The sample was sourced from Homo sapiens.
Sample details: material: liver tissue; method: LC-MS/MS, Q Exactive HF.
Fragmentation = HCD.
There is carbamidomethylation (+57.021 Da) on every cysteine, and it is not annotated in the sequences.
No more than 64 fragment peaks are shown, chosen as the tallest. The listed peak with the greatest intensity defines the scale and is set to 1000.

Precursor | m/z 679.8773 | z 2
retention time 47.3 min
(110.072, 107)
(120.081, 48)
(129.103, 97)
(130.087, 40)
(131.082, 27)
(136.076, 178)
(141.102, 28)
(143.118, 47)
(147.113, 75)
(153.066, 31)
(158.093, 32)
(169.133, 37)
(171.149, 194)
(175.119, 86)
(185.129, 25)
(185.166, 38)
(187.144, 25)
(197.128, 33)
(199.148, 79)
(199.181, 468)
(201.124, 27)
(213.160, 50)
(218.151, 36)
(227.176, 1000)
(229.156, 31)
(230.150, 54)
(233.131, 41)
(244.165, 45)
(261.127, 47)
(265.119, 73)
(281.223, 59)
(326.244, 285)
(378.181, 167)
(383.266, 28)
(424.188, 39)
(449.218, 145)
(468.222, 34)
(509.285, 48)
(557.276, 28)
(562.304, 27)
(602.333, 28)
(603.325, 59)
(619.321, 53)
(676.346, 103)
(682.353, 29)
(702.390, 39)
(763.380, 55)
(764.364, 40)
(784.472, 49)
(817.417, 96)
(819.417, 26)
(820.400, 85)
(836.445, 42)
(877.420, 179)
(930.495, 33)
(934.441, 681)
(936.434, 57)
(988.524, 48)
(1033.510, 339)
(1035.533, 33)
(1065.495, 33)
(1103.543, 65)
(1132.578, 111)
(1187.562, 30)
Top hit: LLVVGGGSGGLACAK [0.99]
Modified residues: only the fixed ones
Formula: C58H103N17O18S
Precursor mass error: +0.9 ppm
Matched intensity: 65%
Cleavages seen: 13 of 14
Protein: Thioredoxin reductase 2, mitochondrial (TXNRD2, Q9NNW7)
Taxon: Homo sapiens
Labelled peaks:
y1	147.11
y2	218.15
y3	378.18
y4	449.22
y5	562.30
y6	619.32
y7	676.35
y8	763.38
y9	820.40
y10	877.42
y11	934.44
y12	1033.51
y13	1132.58
b2	227.18
b3	326.24
y1-H2O	129.10
y1-NH3	130.09
y2-NH3	201.12
a2	199.18
LA internal	185.13
LV-CO internal	185.17
LV internal	213.16